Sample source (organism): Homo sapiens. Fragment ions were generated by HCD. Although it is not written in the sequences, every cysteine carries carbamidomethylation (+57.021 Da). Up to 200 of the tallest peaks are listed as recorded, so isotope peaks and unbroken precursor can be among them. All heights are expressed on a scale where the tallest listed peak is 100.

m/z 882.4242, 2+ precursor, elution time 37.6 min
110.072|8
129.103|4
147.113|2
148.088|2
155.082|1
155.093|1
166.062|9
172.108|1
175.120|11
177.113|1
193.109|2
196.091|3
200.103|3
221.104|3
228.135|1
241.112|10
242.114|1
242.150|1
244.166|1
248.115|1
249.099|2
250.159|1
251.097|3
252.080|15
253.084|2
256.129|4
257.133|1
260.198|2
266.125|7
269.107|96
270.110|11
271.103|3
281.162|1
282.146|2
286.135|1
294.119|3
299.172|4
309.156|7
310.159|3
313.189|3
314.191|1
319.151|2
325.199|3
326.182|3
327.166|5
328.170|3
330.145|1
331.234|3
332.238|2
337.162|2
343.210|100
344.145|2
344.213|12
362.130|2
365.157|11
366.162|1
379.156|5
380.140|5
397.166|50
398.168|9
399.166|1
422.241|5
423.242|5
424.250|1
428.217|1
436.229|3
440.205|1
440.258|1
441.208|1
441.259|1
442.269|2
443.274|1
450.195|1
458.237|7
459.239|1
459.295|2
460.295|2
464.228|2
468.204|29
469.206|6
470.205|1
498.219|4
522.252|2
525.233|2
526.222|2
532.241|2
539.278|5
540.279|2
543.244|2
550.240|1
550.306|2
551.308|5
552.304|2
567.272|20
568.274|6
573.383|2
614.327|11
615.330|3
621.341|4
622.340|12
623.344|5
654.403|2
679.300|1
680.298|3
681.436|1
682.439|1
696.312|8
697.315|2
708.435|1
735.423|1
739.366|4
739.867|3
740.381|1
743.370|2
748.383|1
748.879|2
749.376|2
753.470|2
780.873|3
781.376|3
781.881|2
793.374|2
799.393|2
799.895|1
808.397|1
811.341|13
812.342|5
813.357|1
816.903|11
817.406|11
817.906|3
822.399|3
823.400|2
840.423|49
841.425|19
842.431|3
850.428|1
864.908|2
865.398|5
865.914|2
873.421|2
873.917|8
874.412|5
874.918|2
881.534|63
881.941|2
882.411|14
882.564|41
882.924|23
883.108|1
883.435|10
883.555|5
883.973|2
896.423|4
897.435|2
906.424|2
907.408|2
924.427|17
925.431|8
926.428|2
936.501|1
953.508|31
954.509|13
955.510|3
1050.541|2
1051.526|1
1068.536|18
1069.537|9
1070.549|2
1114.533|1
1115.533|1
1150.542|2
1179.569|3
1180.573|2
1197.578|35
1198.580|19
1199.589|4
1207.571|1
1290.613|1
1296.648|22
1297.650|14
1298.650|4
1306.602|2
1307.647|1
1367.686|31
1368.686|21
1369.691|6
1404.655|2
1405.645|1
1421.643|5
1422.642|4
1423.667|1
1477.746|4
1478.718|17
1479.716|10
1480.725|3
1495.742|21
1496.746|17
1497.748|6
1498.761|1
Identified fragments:
* 175.120 = y_1
* 343.210 = y_3
* 458.237 = y_4
* 614.327 = y_6
* 743.370 = y_7
* 840.423 = y_8
* 953.508 = y_9
* 1068.536 = y_10
* 1197.578 = y_11
* 1296.648 = y_12
* 1367.686 = y_13
* 1495.742 = y_14
* 816.903 = y_15^2
* 269.107 = b_2
* 397.166 = b_3
* 468.204 = b_4
* 567.272 = b_5
* 696.312 = b_6
* 811.341 = b_7
* 924.427 = b_8
* 1306.602 = b_12
* 1421.643 = b_13
* 325.199 = y_3-18
* 326.182 = y_3-17
* 441.208 = y_4-17
* 1179.569 = y_11-18
* 1478.718 = y_14-17
* 739.366 = y_14-18^2
* 808.397 = y_15-17^2
* 251.097 = b_2-18
* 379.156 = b_3-18
* 380.140 = b_3-17
* 450.195 = b_4-18
* 906.424 = b_8-18
* 907.408 = b_8-17
* 241.112 = a_2
* 440.205 = a_4
* 539.278 = a_5
* 873.421 = precursor-18^2
* 873.917 = precursor-17^2
* 172.108 = int QA-28
* 200.103 = int QA
* 266.125 = int HQ
* 299.172 = int QAV
* 337.162 = int HQA
* 344.145 = int VED
* 428.217 = int QAVE
* 436.229 = int HQAV
* 498.219 = int PEGVD
* 110.072 = imm. H
* 242.114 = a_2 iso1
* 270.110 = b_2 iso1
* 344.213 = y_3 iso1
* 398.168 = b_3 iso1
* 459.239 = y_4 iso1
* 469.206 = b_4 iso1
* 540.279 = a_5 iso1
* 568.274 = b_5 iso1
* 615.330 = y_6 iso1
* 697.315 = b_6 iso1
* 739.867 = y_14-18^2 iso1
* 812.342 = b_7 iso1
* 817.406 = y_15^2 iso1
* 817.906 = y_15^2 iso2
* 841.425 = y_8 iso1
* 842.431 = y_8 iso2
* 874.412 = precursor-17^2 iso1
* 874.918 = precursor-17^2 iso2
* 925.431 = b_8 iso1
* 926.428 = b_8 iso2
* 954.509 = y_9 iso1
* 955.510 = y_9 iso2
* 1069.537 = y_10 iso1
* 1070.549 = y_10 iso2
* 1180.573 = y_11-18 iso1
* 1198.580 = y_11 iso1
* 1199.589 = y_11 iso2
* 1297.650 = y_12 iso1
* 1298.650 = y_12 iso2
* 1368.686 = y_13 iso1
* 1369.691 = y_13 iso2
* 1422.642 = b_13 iso1
* 1479.716 = y_14-17 iso1
* 1480.725 = y_14-17 iso2
* 1496.746 = y_14 iso1
* 1497.748 = y_14 iso2
* 1498.761 = y_14 iso3
Best hit: MHQAVEDLPEGVDPAR
How sure: secure
PTMs: none; Elemental formula: C74H118N22O26S; Calculated monoisotopic mass: 1762.8308 Da; Precursor mass error: +1.7 ppm; Explained intensity: 70%; Bonds covered: 13 of 15; From protein: Villin-like protein (VILL, O15195); Protein positions: 802-817; Precursor neutral mass: 1762.834 Da